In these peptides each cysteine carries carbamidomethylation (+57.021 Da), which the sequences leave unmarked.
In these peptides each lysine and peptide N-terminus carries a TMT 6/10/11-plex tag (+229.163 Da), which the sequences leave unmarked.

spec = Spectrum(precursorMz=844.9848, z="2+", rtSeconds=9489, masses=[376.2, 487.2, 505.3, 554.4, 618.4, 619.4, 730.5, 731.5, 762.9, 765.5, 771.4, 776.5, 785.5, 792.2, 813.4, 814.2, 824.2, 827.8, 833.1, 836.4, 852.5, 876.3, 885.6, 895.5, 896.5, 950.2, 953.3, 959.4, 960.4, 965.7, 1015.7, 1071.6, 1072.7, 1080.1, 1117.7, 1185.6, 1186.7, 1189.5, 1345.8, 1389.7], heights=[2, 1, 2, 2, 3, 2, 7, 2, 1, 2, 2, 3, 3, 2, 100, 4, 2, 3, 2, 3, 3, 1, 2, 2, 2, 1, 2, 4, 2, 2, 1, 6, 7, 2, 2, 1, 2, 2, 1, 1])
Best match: AM[Oxidation]GLPEDLIQK
Probability correct: 99%
Elemental formula: C69[13C]8H131N15[15N]2O22S | Mass error: -2.0 ppm | Share of listed intensity explained: 19% | From protein: Fatty acid-binding protein, liver (Fabp1, P02692) | Location: 21-31
Matched peaks: 505.3 [b(3)]; 618.4 [b(4)]; 619.4 [b(4) isotope]; 730.5 [y(4)]; 731.5 [y(4) isotope]; 959.4 [b(7)]; 960.4 [b(7) isotope]; 1071.6 [y(7)]; 1072.7 [b(8)]

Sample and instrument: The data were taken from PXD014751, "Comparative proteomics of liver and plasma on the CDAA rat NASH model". Sample organism: Rattus norvegicus. Recorded for this sample: strain: Han Wistar (RjHan:WI); time: 12 weeks on diet; diet: CDAA and CSAA animals mixed in one TMT plex. The peptides result from digestion with trypsin. Spectra from Orbitrap Fusion Lumos, fragmentation method CID. Fragment masses are of low resolution, good to about 0.5 m/z.